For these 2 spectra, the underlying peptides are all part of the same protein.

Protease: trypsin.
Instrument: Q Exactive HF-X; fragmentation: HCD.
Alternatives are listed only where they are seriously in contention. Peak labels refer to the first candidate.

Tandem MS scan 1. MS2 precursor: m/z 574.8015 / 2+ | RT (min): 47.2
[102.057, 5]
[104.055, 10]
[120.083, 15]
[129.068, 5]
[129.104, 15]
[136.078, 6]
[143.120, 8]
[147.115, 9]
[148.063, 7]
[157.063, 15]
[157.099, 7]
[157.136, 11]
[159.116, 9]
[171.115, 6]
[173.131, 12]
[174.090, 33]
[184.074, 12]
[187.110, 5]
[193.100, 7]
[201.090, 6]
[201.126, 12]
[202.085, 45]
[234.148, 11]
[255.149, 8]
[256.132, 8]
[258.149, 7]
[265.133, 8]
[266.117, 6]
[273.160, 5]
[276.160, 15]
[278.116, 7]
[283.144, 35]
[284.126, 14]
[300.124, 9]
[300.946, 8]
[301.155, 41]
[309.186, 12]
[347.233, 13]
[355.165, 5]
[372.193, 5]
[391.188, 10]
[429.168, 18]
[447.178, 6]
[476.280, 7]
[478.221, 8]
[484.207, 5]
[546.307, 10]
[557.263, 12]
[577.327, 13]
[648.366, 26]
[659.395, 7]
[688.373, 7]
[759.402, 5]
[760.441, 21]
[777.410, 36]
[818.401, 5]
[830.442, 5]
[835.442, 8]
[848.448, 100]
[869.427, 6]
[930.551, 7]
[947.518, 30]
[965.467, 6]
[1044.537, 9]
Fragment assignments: 147.115 -> y1 | 234.148 -> y2 | 347.233 -> y3 | 476.280 -> y4 | 577.327 -> y5 | 648.366 -> y6 | 777.410 -> y7 | 848.448 -> y8 | 947.518 -> y9 | 202.085 -> b2 | 301.155 -> b3 | 372.193 -> b4 | 129.104 -> y1-H2O | 759.402 -> y7-H2O | 830.442 -> y8-H2O | 184.074 -> b2-H2O | 283.144 -> b3-H2O | 284.126 -> b3-NH3 | 355.165 -> b4-NH3 | 484.207 -> b5-NH3 | 174.090 -> a2 | 273.160 -> a3 | 143.120 -> int. VA-CO | 159.116 -> int. SV-CO | 171.115 -> int. VA | 173.131 -> int. LS-CO | 187.110 -> int. SV | 201.090 -> int. AE | 201.126 -> int. LS | 258.149 -> int. SVA | 102.057 -> imm. E
First choice: NSVAEATELSK - almost certain

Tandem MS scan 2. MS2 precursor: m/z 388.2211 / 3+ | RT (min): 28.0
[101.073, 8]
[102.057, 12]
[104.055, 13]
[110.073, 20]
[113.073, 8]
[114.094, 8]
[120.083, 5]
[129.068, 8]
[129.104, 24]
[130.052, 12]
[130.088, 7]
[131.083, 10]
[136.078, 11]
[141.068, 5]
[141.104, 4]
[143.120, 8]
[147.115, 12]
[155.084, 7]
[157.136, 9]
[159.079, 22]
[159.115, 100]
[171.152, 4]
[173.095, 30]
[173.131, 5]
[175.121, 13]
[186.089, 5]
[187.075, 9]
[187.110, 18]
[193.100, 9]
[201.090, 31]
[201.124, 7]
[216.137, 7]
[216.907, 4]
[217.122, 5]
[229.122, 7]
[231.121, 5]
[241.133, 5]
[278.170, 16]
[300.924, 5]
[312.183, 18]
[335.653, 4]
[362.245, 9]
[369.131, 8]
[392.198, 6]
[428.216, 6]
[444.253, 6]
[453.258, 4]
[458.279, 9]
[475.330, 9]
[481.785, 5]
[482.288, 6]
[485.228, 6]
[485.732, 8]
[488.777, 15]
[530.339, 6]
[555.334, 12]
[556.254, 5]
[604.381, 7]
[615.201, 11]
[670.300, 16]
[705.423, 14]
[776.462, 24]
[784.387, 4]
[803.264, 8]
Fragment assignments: 147.115 -> y1 | 362.245 -> y3 | 475.330 -> y4 | 604.381 -> y5 | 705.423 -> y6 | 776.462 -> y7 | 453.258 -> y8 2+ | 488.777 -> y9 2+ | 187.110 -> b2 | 129.104 -> y1-H2O | 130.088 -> y1-NH3 | 444.253 -> y8-H2O 2+ | 159.115 -> a2 | 102.057 -> imm. E
First choice: SVAEATELSKK - almost certain

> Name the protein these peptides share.
HU family DNA-binding protein (hbs, A0A1D2JWY2, Brochothrix thermosphacta).

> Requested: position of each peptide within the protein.
NSVAEATELSK (9-19), SVAEATELSKK (10-20).

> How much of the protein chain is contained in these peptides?
12 of 91 residues; coverage 13%.